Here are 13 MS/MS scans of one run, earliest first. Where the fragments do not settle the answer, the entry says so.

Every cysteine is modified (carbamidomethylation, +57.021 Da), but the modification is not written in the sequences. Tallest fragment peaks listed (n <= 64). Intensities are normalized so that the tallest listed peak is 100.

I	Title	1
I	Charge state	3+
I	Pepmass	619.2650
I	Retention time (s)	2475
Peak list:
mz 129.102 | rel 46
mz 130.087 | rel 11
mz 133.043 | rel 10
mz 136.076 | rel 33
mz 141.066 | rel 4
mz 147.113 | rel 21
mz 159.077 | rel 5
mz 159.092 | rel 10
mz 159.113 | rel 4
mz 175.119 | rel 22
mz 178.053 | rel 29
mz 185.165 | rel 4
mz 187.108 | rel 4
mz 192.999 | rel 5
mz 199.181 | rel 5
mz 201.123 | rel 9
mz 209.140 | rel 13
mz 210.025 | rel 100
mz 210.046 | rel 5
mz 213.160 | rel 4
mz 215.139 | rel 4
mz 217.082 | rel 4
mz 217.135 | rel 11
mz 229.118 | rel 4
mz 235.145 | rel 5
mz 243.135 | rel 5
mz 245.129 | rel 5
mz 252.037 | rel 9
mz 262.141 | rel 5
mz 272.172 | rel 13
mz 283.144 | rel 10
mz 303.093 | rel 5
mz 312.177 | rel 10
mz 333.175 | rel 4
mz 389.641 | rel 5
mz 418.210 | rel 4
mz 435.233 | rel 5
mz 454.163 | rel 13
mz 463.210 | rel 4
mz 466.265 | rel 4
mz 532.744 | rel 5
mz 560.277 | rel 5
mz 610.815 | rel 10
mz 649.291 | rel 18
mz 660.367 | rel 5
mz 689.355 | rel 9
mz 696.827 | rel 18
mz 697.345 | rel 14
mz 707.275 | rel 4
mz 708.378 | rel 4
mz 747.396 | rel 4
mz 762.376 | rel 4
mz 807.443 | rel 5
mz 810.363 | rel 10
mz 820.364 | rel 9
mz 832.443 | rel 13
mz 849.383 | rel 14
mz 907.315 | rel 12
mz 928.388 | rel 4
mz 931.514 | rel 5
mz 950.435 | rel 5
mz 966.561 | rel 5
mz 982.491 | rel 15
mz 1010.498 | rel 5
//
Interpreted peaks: y1-18 at 129.102, y1 at 147.113, y7 at 849.383, b8^2 at 454.163, b8 at 907.315, y1-17 at 130.087, C(cam) immonium at 133.043, W immonium at 159.092, y6 at 689.355, a2 at 159.077, y2 at 262.141, b7^2 at 389.641, y3 at 333.175
Leading candidate: ADHSHDDEVCGWIADK with an M+1 precursor (strong)

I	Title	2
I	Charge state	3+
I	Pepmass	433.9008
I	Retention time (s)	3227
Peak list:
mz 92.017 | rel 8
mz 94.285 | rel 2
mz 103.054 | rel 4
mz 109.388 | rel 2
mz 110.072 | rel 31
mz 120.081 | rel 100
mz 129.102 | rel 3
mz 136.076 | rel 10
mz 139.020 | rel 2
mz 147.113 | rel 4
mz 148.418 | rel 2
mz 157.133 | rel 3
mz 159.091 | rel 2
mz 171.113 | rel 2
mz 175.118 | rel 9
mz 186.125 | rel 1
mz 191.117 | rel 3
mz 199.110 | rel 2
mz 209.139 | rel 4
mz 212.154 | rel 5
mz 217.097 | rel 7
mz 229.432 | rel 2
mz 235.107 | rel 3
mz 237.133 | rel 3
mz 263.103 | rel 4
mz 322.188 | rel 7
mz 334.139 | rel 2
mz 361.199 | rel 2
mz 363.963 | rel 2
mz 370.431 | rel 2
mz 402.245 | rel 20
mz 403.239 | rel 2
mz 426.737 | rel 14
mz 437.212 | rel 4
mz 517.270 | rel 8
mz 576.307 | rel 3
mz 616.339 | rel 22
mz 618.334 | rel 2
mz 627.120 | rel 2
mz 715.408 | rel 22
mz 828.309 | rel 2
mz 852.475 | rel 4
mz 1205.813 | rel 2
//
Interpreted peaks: F immonium at 120.081, H immonium at 110.072, y7 at 715.408, y6 at 616.339, y4 at 402.245, y8^2 at 426.737, y1 at 175.118, y5 at 517.270, AIH internal at 322.188, DAIH internal at 437.212, b2 at 263.103, HV-28 internal at 209.139, a2 at 235.107, HV internal at 237.133, y11^2 at 576.307, VA internal at 171.113, b3 at 334.139
Leading candidate: FDAIHVVDGVAR with an M+1 precursor (very strong)

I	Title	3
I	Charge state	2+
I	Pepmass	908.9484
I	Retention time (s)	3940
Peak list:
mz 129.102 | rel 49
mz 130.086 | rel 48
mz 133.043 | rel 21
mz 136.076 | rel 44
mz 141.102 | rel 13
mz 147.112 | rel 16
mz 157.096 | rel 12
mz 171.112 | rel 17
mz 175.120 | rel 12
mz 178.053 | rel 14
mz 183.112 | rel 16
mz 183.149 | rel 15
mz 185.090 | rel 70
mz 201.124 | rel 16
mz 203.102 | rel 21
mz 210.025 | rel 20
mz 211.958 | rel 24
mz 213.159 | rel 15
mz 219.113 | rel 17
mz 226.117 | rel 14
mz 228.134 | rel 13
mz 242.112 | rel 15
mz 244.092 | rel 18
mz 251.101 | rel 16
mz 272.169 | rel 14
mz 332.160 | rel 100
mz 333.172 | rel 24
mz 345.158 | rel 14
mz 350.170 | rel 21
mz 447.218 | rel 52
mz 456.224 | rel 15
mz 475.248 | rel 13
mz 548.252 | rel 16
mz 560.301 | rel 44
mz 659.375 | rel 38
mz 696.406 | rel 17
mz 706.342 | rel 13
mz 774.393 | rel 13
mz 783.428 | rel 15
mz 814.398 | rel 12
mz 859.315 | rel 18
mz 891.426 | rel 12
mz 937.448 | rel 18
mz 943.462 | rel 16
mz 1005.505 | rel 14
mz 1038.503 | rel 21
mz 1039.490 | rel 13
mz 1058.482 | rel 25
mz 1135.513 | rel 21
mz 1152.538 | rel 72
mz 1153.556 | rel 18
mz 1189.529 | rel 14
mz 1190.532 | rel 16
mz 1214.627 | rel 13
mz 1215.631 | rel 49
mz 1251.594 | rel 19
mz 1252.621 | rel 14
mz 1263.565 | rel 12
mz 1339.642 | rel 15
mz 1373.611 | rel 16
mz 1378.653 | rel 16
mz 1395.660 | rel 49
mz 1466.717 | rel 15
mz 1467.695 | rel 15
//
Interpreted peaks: b3-18 at 332.160, y10 at 1152.538, b2-18 at 185.090, y4 at 447.218, y1-18 at 129.102, y13 at 1395.660, y1-17 at 130.086, Y immonium at 136.076, y5 at 560.301, y6 at 659.375, y3 at 333.172, b2 at 203.102, y10-17 at 1135.513, y9 at 1038.503, b3 at 350.170, y11 at 1251.594, y8 at 937.448, FA internal at 219.113, y1 at 147.112, y13-17 at 1378.653, VL internal at 213.159, y14 at 1466.717, y7 at 774.393, LN internal at 228.134
Leading candidate: TTFAGSVNTYDVLNADK with an M+1 precursor (very strong)

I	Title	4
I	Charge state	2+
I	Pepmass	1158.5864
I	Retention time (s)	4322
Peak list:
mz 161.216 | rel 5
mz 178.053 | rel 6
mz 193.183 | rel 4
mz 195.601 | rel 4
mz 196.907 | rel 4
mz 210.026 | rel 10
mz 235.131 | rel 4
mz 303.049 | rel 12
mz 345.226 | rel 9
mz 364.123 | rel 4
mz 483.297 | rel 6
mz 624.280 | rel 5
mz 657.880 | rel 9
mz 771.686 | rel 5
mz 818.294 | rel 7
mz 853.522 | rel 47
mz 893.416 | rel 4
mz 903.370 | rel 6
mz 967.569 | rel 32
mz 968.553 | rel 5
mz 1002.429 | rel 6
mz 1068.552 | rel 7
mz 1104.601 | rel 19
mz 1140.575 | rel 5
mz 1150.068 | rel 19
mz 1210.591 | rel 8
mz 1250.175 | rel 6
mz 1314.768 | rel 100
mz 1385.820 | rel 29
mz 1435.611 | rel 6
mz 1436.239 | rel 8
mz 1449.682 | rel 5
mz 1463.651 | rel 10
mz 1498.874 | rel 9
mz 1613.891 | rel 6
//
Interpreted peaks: y12 at 1314.768, y8 at 853.522, y9 at 967.569, y13 at 1385.820, precursor-17^2 at 1150.068, b13 at 1463.651, y14 at 1498.874, y12^2 at 657.880, y3 at 345.226, b7 at 818.294, b9 at 1002.429, y15 at 1613.891
Leading candidate: AVEECNDLAPLHNPANLIGIR (strong)

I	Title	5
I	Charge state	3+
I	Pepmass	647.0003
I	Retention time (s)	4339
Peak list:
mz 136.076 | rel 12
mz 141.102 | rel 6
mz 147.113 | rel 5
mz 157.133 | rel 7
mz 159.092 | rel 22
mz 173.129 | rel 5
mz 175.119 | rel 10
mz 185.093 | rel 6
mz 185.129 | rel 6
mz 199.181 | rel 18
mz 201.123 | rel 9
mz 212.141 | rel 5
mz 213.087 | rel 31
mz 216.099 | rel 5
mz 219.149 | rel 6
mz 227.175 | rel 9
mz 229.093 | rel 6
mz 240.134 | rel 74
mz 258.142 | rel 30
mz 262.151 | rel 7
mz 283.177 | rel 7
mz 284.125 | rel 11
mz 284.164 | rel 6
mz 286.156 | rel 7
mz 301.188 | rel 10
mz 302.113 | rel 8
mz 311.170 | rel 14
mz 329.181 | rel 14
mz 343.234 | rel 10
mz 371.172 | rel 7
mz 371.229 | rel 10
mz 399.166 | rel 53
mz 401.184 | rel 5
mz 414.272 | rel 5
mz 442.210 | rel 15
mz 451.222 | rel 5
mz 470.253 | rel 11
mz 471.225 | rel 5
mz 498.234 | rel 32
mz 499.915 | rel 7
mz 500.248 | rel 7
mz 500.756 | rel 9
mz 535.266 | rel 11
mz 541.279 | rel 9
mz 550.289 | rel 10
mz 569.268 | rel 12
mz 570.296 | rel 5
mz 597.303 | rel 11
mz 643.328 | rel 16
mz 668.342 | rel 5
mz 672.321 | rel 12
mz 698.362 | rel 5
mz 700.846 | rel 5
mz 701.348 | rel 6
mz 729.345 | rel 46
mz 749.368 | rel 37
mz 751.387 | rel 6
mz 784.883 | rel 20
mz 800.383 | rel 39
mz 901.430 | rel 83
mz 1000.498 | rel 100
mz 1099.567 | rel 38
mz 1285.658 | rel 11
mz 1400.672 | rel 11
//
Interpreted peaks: y9 at 1000.498, y8 at 901.430, b3-18 at 240.134, PDW internal at 399.166, y6 at 729.345, y7 at 800.383, y10 at 1099.567, y13^2 at 749.368, PDWV internal at 498.234, PD internal at 213.087, b3 at 258.142, W immonium at 159.092, y14^2 at 784.883, LI-28 internal at 199.181, y11^2 at 643.328, y8-18^2 at 442.210, VTAG internal at 329.181, y5 at 672.321, APD internal at 284.125, y11 at 1285.658, PDWVV internal at 597.303, y12 at 1400.672, y4 at 535.266, b4 at 371.229, a4 at 343.234, y1 at 175.119, y10^2 at 550.289, y10-18^2 at 541.279, SL internal at 201.123, LI internal at 227.175, y9^2 at 500.756, DW internal at 302.113, DWVV internal at 500.248, WV internal at 286.156, IA-28 internal at 157.133, y2 at 262.151, IA internal at 185.129, y12^2 iso1 at 701.348, PD-28 internal at 185.093, DWV internal at 401.184, y8^2 at 451.222, y12^2 at 700.846, SL-28 internal at 173.129
Leading candidate: GSLIAPDWVVTAGHCISR (very strong)

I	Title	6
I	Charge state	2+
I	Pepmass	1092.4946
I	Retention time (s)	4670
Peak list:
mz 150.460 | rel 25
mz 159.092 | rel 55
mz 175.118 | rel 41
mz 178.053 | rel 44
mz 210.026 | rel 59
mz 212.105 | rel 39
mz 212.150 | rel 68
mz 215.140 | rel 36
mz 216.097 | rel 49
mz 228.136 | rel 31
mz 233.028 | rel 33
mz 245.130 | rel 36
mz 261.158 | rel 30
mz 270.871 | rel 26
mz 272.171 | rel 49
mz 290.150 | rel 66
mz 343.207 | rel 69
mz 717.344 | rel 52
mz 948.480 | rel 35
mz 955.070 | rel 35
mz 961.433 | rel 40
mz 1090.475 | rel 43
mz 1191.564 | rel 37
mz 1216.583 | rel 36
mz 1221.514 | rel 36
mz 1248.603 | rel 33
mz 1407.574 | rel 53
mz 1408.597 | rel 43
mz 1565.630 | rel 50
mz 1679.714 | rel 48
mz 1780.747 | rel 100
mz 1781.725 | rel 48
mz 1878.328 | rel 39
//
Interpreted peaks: y15 at 1780.747, y3 at 343.207, b3 at 290.150, W immonium at 159.092, y11 at 1407.574, y6 at 717.344, y13 at 1565.630, y2 at 272.171, y1 at 175.118
Leading candidate: AAFITNGTWMEN(+0.98)EMQDAPR with an M+1 precursor (moderate)

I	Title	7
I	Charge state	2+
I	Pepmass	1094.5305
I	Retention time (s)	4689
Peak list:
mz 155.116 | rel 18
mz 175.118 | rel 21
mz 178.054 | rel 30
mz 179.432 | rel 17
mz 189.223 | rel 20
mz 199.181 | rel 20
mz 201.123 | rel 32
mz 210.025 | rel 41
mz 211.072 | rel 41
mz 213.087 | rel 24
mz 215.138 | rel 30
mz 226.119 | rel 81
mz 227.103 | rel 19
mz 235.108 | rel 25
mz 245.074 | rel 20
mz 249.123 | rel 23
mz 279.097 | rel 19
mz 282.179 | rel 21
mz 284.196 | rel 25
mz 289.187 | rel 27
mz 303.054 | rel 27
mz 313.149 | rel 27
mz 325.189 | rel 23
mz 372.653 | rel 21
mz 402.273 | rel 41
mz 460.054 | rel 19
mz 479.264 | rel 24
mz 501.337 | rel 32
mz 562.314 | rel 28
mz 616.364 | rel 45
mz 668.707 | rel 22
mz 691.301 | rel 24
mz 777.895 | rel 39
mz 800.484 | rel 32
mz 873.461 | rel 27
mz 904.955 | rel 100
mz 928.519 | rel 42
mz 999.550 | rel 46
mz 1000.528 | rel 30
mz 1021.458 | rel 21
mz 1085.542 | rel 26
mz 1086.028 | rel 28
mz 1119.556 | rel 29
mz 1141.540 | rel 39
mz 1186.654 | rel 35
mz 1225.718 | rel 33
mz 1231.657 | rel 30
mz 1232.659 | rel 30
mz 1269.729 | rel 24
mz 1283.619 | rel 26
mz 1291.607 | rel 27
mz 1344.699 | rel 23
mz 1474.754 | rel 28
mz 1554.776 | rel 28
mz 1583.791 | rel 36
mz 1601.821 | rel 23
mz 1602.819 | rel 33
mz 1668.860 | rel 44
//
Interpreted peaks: y17^2 at 904.955, y6 at 616.364, y4 at 402.273, y15 at 1583.791, y12 at 1186.654, y5 at 501.337, y8 at 800.484, y2-17 at 201.123, y3 at 289.187, SPQ internal at 313.149, VLA internal at 284.196, b2 at 235.108, b7 at 691.301
Leading candidate: AYGSPQSYM(+15.99)GSEIAIDVLAAK with an M+1 precursor (very strong)

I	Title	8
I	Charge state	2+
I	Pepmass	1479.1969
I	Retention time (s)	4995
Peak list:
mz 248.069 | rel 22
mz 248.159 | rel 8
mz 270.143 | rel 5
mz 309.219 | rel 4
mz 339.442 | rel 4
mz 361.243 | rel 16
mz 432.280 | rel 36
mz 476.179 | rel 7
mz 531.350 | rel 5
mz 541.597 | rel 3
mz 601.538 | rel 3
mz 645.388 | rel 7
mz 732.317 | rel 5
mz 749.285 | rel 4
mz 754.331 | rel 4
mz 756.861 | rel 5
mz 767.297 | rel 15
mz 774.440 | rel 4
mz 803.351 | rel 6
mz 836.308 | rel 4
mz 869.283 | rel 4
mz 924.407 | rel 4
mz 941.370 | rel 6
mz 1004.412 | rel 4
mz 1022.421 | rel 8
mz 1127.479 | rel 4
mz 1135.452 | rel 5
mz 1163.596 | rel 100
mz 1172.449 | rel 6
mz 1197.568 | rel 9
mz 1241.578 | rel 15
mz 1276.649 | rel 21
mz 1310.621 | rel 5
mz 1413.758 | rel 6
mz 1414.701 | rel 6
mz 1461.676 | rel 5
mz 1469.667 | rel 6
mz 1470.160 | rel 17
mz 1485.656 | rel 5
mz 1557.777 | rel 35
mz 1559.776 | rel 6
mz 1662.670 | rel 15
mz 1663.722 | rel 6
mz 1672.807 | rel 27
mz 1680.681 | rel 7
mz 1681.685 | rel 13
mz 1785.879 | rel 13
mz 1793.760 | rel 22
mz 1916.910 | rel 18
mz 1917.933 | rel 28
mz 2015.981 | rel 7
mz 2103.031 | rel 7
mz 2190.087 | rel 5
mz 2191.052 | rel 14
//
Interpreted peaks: y10 at 1163.596, y4 at 432.280, y14 at 1557.777, y15 at 1672.807, b17 at 1793.760, b2 at 248.069, y11 at 1276.649, y17 at 1916.910, precursor-17^2 at 1470.160, y3 at 361.243, b7 at 767.297, b16-18 at 1662.670, b16 iso1 at 1681.685, y16 at 1785.879, y22^2 at 1197.568, b10-18 at 1022.421, y2 at 248.159, b4 at 476.179, b16 at 1680.681, y6 at 645.388, y19 at 2103.031, y18 at 2015.981, precursor-18^2 at 1469.667, b9 at 941.370, y12 at 1413.758, PYEENV internal at 732.317, y5 at 531.350, y20 at 2190.087, b8-18 at 836.308, b7-18 at 749.285, y7 at 774.440
Leading candidate: SCIDSGFSSVMIDGSHLPYEENVALTK with an M+1 precursor (very strong)

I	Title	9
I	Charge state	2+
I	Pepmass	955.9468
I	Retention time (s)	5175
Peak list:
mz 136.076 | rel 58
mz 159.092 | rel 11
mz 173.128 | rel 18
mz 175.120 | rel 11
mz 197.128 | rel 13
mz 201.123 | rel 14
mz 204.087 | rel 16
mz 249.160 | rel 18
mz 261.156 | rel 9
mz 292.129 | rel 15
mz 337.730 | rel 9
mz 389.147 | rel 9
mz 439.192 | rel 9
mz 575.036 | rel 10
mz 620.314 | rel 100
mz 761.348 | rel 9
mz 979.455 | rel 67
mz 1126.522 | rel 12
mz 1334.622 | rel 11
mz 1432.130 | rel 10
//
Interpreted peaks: y5 at 620.314, y8 at 979.455, Y immonium at 136.076, a2 at 173.128, YQ internal at 292.129, b2 at 201.123, y9 at 1126.522, y1 at 175.120
Leading candidate: SLEYQYFPFDPQGYR with an M+1 precursor (strong)

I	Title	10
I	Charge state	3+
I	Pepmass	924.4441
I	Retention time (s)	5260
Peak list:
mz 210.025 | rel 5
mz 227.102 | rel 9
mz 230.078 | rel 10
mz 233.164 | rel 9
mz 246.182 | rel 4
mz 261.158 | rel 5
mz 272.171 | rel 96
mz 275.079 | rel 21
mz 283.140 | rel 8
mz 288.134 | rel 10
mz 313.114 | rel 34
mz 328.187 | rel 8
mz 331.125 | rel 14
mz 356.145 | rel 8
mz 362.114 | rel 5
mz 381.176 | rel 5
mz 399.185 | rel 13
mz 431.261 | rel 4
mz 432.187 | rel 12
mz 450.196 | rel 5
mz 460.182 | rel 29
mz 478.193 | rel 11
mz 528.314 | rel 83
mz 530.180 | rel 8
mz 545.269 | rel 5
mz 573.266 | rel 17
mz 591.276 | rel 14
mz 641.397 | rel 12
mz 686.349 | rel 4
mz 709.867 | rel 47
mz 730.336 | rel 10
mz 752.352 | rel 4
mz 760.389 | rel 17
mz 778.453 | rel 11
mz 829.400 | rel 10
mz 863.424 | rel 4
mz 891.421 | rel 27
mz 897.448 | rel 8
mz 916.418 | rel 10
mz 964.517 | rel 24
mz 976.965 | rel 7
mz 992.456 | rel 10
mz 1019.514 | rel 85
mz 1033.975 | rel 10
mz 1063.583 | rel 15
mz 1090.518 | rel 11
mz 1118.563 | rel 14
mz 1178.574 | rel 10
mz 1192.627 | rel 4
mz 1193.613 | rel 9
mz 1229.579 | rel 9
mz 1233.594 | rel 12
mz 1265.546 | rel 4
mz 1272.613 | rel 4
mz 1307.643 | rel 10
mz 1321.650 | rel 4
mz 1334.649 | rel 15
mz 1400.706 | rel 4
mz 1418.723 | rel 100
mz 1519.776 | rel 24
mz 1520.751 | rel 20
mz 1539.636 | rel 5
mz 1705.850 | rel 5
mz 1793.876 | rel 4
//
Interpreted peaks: y13 at 1418.723, y5 at 528.314, y13^2 at 709.867, b4-18 at 313.114, b5-18 at 460.182, NC internal at 275.079, b6-18 at 573.266, y10 at 1063.583, b4 at 331.125, b6 at 591.276, y6 at 641.397, y7 at 778.453, b5 at 478.193, b3 at 230.078, FL-28 internal at 233.164, PE internal at 227.102, PEE internal at 356.145, PGQ internal at 283.140, a5 at 450.196, NCS internal at 362.114, FL internal at 261.158, y4 at 431.261, y11 at 1192.627, y2 at 246.182, y13-18 at 1400.706, b7-18 at 686.349
Leading candidate: DGGTFLLNCSWVPEEIGDHLPGQVK with an M+3 precursor (weak); DGGTFLLN(+0.98)CSWPVEEIGDHLPGQVK with an M+2 precursor (very weak)

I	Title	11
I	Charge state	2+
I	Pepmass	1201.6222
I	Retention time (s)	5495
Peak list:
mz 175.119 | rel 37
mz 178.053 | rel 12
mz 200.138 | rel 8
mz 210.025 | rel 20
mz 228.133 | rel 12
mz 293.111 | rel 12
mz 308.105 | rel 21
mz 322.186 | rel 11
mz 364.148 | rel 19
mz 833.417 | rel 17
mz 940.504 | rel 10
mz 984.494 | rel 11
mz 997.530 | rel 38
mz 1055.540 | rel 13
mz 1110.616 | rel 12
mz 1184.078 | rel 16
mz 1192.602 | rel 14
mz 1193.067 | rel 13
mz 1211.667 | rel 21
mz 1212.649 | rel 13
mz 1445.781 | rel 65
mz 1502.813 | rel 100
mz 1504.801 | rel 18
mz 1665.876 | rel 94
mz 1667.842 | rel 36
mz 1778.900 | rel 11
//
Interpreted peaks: y13 at 1502.813, y14 at 1665.876, y12 at 1445.781, y8 at 997.530, y1 at 175.119, y10 at 1211.667, b3 at 364.148, precursor-17^2 at 1192.602, y9 at 1110.616, b2 at 293.111, y2 at 322.186, y16^2 at 940.504
Leading candidate: YEAASTIYGPHTLSAYIQLFR with an M+1 precursor (very strong)

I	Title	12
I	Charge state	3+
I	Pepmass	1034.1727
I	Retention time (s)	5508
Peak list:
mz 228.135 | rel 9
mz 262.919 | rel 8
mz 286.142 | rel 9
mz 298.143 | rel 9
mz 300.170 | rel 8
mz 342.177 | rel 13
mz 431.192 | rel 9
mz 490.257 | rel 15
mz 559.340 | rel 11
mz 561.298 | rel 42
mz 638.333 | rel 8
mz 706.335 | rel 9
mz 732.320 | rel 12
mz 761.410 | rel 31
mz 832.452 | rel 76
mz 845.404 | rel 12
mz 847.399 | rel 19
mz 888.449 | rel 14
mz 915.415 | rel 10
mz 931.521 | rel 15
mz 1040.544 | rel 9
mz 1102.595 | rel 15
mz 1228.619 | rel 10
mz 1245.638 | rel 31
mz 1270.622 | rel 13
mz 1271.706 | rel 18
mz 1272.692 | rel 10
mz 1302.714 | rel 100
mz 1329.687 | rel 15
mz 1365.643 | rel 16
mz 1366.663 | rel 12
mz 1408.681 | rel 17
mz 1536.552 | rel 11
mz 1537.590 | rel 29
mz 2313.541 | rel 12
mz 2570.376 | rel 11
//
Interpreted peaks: y9 at 832.452, y6 at 561.298, y8 at 761.410, y13 at 1245.638, b7 at 847.399, y14 at 1408.681, y10 at 931.521, y5 at 490.257, y18-18^2 at 888.449, y13-17 at 1228.619, NI internal at 228.135, WI internal at 300.170
Leading candidate: FVEGDWISIDGSTGNIYGEQVATVAATGNK with an M+1 precursor (strong)

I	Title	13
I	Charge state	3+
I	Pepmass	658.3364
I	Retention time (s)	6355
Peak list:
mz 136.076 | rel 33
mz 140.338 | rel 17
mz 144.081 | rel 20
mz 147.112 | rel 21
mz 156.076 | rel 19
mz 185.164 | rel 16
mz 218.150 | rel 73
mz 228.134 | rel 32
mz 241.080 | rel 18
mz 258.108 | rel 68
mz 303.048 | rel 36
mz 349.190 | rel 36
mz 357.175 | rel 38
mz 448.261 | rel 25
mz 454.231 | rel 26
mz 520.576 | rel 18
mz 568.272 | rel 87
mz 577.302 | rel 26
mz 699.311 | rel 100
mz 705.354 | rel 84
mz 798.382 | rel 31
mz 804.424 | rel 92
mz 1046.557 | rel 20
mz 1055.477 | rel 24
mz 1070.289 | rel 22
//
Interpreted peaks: b6 at 699.311, y7 at 804.424, b5 at 568.272, y6 at 705.354, y2 at 218.150, QE internal at 258.108, INE internal at 357.175, y3 at 349.190, IN internal at 228.134, b7 at 798.382, y5 at 577.302, b4 at 454.231, y4 at 448.261, b9 at 1055.477, y1 at 147.112, y9 at 1046.557
Leading candidate: PINENMVQEIVQEVMAK with an M+1 precursor (very strong)

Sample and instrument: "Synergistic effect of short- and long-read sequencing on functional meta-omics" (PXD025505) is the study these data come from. Experimental condition: organism: human gut metagenome; material: feces; clinical group: healthy; extract: protein fraction from sequential DNA/RNA/protein extraction, in-gel tryptic digest. Digested with trypsin. The peptides were measured on Q Exactive HF.